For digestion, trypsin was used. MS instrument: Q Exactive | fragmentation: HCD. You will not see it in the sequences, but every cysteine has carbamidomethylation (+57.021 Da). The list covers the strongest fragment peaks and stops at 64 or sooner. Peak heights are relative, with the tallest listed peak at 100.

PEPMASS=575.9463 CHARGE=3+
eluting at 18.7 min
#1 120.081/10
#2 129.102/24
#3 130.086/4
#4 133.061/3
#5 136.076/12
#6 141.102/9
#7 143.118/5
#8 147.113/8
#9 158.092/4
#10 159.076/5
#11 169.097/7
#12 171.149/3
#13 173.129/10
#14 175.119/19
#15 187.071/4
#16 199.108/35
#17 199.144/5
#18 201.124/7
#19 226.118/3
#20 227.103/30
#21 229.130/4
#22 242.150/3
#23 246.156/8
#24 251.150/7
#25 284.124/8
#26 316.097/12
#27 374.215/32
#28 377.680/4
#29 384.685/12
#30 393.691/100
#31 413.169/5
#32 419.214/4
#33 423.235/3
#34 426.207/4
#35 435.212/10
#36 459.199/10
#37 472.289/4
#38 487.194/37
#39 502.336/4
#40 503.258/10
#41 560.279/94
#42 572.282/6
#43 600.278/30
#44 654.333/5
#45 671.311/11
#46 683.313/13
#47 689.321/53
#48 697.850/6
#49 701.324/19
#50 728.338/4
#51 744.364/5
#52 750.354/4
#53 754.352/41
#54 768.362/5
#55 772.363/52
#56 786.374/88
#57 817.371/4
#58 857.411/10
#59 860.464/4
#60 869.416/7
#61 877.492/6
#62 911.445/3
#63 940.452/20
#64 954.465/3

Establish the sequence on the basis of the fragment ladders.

For the precursor at m/z 575.9463 in charge state 3+, the neutral mass is 1724.817 Da.

Start at 19.018 (water plus a proton) and follow the y series from the C-terminus:
y1 175.119: +156.101 = R
y2 246.156: +71.037 = A
y? 374.215: +128.059 = perhaps Q, or A + G (order unknown)
y? 503.258: +129.043 = E
y? 560.279: +57.021 = G
y? 689.321: +129.042 = E
y? 786.374: +97.053 = P
y? 857.411: +71.037 = A
y? 954.465: +97.054 = P
Interval from the last y ion to the full peptide (MH+): 771.36 = unidentified residues

Stepping through the b ions from the N-terminus, beginning from a proton (1.007):
b? 187.071: +186.064 = perhaps W, or A + D, or E + G (order unknown)
b? 487.194: +300.123 = perhaps H + Y, or N + W (order unknown)
b? 600.278: +113.084 = L/I
b? 701.324: +101.046 = T
b? 772.363: +71.039 = A
b? 869.416: +97.053 = P
b? 940.452: +71.036 = A

So far the sequence reads {186.064}{300.123}LTAPAPEGE{128.059}AR, with masses in place of the unread parts. Any L could be I.

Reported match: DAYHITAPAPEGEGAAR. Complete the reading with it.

Gap 186.064 -> DA (186.064)
Gap 300.123 -> YH (300.122)
Gap 128.059 -> GA (128.059)
The whole peptide comes to 1724.812 Da, against 1724.817 measured.

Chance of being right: 0.99
What each peak is: y8^2 393.691, y6 560.279, y8 786.374, y7 689.321, b7 772.363, b7-H2O 754.352, b4 487.194, int PE-CO 199.108, y4 374.215, b5 600.278, int PE 227.103, b9 940.452, b6 701.324, y1 175.119, b6-H2O 683.313, y8-H2O^2 384.685, imm Y 136.076, y7-H2O 671.311, y5 503.258, a4 459.199, y9 857.411, b8^2 435.212, int AP-CO 141.102, int PEG 284.124, y2 246.156, int AP 169.097, int HI 251.150, b8 869.416, a5 572.282, int PEGE 413.169, a2 159.076, y8-H2O 768.362, a7 744.364, b2 187.071, b7-H2O^2 377.680, y1-NH3 158.092, y2-NH3 229.130, b8-H2O^2 426.207, int HITA 423.235, y10 954.465